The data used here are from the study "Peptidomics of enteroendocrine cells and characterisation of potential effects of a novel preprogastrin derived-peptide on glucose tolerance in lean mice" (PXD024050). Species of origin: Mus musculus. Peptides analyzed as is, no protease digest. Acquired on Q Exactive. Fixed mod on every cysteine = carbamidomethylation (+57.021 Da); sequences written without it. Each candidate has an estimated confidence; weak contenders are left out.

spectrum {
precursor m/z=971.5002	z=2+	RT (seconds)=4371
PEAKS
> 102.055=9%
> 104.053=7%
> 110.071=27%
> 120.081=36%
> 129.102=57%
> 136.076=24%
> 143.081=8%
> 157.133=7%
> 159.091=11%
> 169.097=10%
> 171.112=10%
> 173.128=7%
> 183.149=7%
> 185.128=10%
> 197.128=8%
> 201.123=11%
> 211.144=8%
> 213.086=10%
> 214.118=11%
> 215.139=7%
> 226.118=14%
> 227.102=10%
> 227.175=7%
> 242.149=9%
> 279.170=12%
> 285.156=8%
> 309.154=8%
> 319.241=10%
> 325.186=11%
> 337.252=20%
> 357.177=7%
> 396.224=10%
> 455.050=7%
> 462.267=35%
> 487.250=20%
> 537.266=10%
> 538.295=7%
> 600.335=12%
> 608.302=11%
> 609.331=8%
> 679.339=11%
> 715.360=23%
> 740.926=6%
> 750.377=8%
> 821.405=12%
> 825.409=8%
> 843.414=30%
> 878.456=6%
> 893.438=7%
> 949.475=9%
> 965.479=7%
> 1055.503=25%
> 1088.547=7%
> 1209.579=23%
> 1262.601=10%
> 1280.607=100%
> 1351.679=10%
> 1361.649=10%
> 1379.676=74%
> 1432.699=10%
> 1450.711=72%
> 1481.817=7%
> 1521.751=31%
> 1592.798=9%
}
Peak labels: 279.17 is y2+ | 201.12 is b2+ | 487.25 is b5+ | 600.34 is b6+ | 715.36 is b7+ | 843.41 is b8+ | 1055.50 is b10+ | 1209.58 is b12+ | 1280.61 is b13+ | 1379.68 is b14+ | 1450.71 is b15+ | 1521.75 is b16+ | 1592.80 is b17+ | 825.41 is b8-H2O+ | 1262.60 is b13-H2O+ | 1432.70 is b15-H2O+ | 173.13 is a2+ | 1351.68 is a14+ | 143.08 is int(AA) | 157.13 is int(AI-CO) | 171.11 is int(AV) | 185.13 is int(AI) | 213.09 is int(PD) | 214.12 is int(AAA) | 226.12 is int(QP) | 242.15 is int(QL) | 285.16 is int(AAAA) | 325.19 is int(PGAV) | 357.18 is int(QLD) | 396.22 is int(PGAVA) | 537.27 is int(PDPGAV) | 120.08 is Imm-F
Possible identities: {"ISSAQLDQPDPGAVAAAAIF": 0.99}
PTMs: none | Elemental formula: C86H136N22O29 | Calculated monoisotopic mass: 1940.9844 Da | Mass error: +0.8 ppm | Matched intensity: 62% | Cleavages seen: 13 of 19 | From protein: Triokinase/FMN cyclase (Tkfc, Q8VC30) | Species: Mus musculus | Measured neutral mass: 1940.986 Da